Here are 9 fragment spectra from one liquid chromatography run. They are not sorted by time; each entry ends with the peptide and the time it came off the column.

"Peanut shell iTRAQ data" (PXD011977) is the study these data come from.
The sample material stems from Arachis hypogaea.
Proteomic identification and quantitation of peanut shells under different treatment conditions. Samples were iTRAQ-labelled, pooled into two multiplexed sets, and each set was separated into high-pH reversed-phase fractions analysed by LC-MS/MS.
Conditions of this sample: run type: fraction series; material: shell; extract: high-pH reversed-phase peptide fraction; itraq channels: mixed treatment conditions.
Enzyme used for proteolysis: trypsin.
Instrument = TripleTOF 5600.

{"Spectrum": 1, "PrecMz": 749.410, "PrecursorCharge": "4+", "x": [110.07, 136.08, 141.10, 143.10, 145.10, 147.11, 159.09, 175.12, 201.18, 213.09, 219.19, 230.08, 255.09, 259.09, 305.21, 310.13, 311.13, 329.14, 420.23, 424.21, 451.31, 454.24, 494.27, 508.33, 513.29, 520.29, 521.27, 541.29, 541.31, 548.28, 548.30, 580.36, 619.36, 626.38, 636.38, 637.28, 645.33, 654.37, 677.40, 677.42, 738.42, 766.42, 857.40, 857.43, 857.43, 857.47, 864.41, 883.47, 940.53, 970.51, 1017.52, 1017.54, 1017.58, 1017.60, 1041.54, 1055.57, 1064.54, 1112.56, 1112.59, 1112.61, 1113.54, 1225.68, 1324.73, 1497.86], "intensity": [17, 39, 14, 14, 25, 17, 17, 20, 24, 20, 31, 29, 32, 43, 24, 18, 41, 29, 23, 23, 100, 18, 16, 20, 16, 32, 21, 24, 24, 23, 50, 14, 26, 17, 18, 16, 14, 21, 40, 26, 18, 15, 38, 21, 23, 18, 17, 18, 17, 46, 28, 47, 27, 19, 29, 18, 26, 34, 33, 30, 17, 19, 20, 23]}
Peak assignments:
tag ion: 305.21
internal-PSGS: 329.14
b1: 420.23
y1: 451.31
a2: 520.29
b2: 548.30
y2: 580.36
y3: 677.42
b5: 857.43
b6: 970.51
y6: 1017.54
b7: 1041.54
b8: 1112.59
y7-H2O: 1112.61
b9: 1225.68
b10: 1324.73
Possible sequences: {"[+304.2054]-DQPPDLAALVPSGSIVLPDQPEK[+304.2054]": "99%"}
RT: 43.0 min

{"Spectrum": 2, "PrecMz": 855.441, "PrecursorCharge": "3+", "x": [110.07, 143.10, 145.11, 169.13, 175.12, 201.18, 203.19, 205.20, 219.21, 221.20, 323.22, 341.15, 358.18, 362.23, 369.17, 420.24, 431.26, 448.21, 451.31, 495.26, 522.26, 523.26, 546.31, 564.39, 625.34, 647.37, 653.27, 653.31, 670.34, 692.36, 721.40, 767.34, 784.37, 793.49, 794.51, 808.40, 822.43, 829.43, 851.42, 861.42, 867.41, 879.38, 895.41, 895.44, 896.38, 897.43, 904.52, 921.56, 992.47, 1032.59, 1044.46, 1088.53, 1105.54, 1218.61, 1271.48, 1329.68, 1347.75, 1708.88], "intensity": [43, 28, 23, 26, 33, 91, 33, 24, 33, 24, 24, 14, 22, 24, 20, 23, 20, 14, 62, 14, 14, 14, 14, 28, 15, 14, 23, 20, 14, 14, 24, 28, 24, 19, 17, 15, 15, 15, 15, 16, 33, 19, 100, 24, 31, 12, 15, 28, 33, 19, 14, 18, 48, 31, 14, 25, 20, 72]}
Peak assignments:
immonium H: 110.07
b1: 362.23
y1: 451.31
b2: 522.26
y2: 564.39
b3: 653.31
y9-H2O(2+): 721.40
b4: 767.34
a5: 867.41
b5: 895.41
y5: 921.56
b6: 992.47
y6-NH3: 1032.59
b7-NH3: 1088.53
b7: 1105.54
b8: 1218.61
y8-NH3: 1329.68
Possible sequences: {"[+304.2054]-GC[+57.0215]MNQPILC[+57.0215]HQQTQIK[+304.2054]": "99%"}
RT: 12.0 min

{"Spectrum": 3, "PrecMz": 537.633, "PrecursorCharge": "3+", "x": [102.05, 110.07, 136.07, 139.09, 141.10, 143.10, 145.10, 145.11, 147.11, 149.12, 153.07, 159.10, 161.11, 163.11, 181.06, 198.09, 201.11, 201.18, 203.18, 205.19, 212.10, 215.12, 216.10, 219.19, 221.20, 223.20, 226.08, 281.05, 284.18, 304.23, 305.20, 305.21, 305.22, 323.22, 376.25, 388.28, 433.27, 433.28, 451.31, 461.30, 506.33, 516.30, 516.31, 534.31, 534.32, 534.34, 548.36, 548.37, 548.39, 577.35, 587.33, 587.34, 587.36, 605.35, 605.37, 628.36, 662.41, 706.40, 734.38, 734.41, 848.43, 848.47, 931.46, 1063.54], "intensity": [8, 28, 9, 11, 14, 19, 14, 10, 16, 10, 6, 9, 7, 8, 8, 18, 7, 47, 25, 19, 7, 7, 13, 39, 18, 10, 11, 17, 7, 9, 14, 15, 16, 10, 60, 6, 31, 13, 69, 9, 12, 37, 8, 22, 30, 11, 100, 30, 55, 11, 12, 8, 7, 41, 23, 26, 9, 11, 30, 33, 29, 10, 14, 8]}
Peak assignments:
immonium E: 102.05
tag ion: 305.21
b1: 376.25
b2: 433.27
y1: 451.31
a3: 506.33
b3-H2O: 516.31
b3: 534.32
y2: 548.37
a4: 577.35
b4-H2O: 587.34
b4: 605.35
y3: 662.41
a5: 706.40
b5: 734.41
b6: 848.43
b7-H2O: 931.46
b8: 1063.54
Possible sequences: {"[+304.2054]-AGTAENTNPK[+304.2054]": "99%"}
RT: 4.0 min

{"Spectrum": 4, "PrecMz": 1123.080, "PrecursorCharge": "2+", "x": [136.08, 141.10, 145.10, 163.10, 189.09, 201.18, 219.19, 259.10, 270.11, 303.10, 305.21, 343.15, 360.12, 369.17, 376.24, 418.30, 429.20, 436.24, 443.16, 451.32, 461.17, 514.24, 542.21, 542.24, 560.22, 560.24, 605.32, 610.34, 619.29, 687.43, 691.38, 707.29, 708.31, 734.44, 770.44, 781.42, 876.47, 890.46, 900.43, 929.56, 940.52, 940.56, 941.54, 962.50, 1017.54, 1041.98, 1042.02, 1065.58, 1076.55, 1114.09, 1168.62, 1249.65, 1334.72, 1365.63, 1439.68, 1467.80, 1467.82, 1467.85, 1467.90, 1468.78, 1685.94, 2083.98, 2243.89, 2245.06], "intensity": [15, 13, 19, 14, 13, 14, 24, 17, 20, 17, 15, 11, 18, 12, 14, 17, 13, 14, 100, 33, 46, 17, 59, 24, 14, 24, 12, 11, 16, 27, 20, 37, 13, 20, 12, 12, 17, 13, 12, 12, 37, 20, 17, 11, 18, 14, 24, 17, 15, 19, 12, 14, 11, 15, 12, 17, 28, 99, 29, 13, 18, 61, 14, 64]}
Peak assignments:
b2: 303.10
tag ion: 305.21
b3: 360.12
b4-H2O: 443.16
y1: 451.32
b4: 461.17
b5: 560.24
y3: 687.43
y10(2+): 734.44
y5: 929.56
precursor-H2O(2+): 1114.09
y10: 1467.85
y12: 1685.94
Possible sequences: {"[+42.0106]-MEGTVFAPALEQLEHVK[+304.2054]": "99%"}
RT: 53.9 min

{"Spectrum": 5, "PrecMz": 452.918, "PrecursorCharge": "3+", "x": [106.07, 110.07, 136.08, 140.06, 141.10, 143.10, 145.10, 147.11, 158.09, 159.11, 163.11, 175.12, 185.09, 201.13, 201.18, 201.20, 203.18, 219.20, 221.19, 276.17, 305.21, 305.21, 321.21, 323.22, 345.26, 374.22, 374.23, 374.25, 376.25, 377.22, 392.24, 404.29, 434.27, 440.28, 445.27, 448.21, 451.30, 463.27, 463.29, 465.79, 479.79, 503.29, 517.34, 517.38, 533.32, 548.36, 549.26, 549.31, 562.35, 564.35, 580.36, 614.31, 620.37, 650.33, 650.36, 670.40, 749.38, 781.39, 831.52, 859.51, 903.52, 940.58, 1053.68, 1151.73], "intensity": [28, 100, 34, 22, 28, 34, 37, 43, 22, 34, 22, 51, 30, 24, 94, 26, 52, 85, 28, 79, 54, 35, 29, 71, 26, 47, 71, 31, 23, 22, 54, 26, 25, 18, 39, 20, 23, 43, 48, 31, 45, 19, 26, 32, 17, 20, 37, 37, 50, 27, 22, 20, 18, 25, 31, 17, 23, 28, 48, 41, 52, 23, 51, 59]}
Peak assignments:
y1-NH3: 158.09
y1: 175.12
y2: 276.17
y3: 377.22
b1: 392.24
b2-H2O: 445.27
b2: 463.29
a3: 548.36
y6: 650.36
y7: 781.39
Possible sequences: {"[+304.2054]-SAIMTTATTR": "99%"}
RT: 10.9 min

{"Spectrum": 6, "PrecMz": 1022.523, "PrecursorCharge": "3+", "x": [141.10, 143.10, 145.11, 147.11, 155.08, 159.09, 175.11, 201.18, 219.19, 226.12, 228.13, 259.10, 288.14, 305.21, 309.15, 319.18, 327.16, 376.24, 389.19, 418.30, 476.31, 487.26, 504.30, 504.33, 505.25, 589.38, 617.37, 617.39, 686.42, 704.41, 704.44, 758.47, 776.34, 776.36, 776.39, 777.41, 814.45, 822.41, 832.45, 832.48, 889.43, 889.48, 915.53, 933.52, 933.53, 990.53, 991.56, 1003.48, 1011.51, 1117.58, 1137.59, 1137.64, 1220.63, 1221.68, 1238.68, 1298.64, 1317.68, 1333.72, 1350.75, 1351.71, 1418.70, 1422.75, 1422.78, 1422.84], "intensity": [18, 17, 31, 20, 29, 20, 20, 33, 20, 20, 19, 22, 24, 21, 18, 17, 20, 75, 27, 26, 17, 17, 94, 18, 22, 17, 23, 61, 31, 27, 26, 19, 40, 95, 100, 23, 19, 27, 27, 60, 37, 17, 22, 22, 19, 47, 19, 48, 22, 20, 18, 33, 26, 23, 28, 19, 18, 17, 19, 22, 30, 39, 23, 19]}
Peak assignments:
internal-PG: 155.08
immonium W: 159.09
y5-NH3(2+): 288.14
tag ion: 305.21
y3: 319.18
b1: 376.24
a2: 476.31
b2: 504.30
y4: 505.25
b3: 617.39
b4-H2O: 686.42
y7: 776.36
y16(2+): 822.41
b5: 832.48
b6-H2O: 915.53
b6: 933.53
b7: 990.53
y9: 1003.48
y22(2+): 1117.58
b8: 1137.64
b9: 1238.68
y12: 1317.68
b10-H2O: 1333.72
y13: 1418.70
b11: 1422.78
Possible sequences: {"[+304.2054]-AQLSQTGFTLAPGATNSLNLPSSWSGR": "99%"}
RT: 41.1 min

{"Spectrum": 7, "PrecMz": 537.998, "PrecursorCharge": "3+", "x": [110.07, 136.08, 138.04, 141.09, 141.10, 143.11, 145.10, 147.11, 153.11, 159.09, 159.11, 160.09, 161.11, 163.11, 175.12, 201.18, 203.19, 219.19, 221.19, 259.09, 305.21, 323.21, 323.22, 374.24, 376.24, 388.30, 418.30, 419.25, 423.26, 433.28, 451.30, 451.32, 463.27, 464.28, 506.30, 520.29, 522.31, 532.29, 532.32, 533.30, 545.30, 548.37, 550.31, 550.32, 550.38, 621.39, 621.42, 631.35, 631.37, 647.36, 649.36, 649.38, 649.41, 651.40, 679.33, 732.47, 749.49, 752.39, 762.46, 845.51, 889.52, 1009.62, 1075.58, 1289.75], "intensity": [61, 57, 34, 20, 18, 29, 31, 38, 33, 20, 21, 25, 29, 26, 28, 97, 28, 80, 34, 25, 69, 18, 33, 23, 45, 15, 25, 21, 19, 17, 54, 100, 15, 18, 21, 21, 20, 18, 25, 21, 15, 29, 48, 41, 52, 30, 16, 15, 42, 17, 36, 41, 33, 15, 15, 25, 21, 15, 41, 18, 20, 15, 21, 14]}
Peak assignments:
b1: 376.24
y1: 451.32
b2: 463.27
a3: 522.31
precursor-NH3(3+): 532.32
b3: 550.31
y2: 550.38
y3: 621.42
b4-H2O: 631.37
b4: 649.38
y4: 749.49
b5: 762.46
b6-H2O: 845.51
Possible sequences: {"[+304.2054]-ASSVLTQAVK[+304.2054]": "99%"}
RT: 15.3 min

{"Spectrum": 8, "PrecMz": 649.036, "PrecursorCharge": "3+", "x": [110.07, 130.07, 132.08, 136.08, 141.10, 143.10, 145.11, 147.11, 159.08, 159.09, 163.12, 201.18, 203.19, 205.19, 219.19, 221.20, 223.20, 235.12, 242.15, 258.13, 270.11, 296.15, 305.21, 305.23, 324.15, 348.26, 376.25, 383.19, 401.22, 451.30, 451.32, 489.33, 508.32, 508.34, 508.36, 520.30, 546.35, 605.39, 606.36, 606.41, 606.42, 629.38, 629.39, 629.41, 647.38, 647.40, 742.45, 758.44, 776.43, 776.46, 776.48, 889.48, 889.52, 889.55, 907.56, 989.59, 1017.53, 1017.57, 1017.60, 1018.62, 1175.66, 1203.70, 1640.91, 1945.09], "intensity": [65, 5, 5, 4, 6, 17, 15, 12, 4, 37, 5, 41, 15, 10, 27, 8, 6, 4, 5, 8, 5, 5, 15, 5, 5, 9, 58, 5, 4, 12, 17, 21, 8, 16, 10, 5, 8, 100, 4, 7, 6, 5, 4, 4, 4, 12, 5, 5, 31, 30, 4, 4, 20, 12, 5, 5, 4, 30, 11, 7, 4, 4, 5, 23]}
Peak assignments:
immonium H: 110.07
internal-GT: 159.08
immonium W: 159.09
internal-HP: 235.12
tag ion: 305.21
a1: 348.26
b1: 376.25
y1: 451.32
b2: 489.33
y2: 508.34
b3: 546.35
y3: 605.39
b4-H2O: 629.39
b4: 647.40
y4: 742.45
b5-H2O: 758.44
y11-H2O(2+): 776.43
b5: 776.46
b6: 889.52
a7: 989.59
b7: 1017.57
Possible sequences: {"[+304.2054]-AIGTEIQWHPGK[+304.2054]": "99%"}
RT: 17.9 min

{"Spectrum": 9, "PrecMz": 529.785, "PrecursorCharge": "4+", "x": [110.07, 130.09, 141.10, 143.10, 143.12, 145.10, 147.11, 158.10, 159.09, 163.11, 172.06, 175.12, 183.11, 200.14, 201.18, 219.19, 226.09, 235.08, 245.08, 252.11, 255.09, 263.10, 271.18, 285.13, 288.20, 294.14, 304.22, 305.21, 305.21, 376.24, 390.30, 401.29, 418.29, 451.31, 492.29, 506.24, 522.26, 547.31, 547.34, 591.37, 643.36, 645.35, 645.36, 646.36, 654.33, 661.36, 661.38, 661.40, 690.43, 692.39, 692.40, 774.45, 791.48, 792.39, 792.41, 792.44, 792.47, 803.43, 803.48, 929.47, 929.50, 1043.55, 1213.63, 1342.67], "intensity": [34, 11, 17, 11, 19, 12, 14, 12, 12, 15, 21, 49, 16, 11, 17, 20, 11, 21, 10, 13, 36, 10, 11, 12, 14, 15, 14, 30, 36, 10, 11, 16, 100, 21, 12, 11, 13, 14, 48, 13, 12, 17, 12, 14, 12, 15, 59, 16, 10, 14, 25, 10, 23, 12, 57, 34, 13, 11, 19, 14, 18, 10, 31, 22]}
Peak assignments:
immonium H: 110.07
y1-NH3: 158.10
y1: 175.12
internal-DE: 245.08
internal-NH: 252.11
y2-NH3: 271.18
internal-HF: 285.13
y2: 288.20
a1: 390.30
y3: 401.29
b1: 418.29
y8(2+): 522.26
b2: 547.34
y5: 645.36
b3: 661.38
y6: 792.41
y7: 929.47
y8: 1043.55
y10: 1213.63
y11: 1342.67
Possible sequences: {"[+304.2054]-IENIEGLNHFDEILR": "99%"}
RT: 40.1 min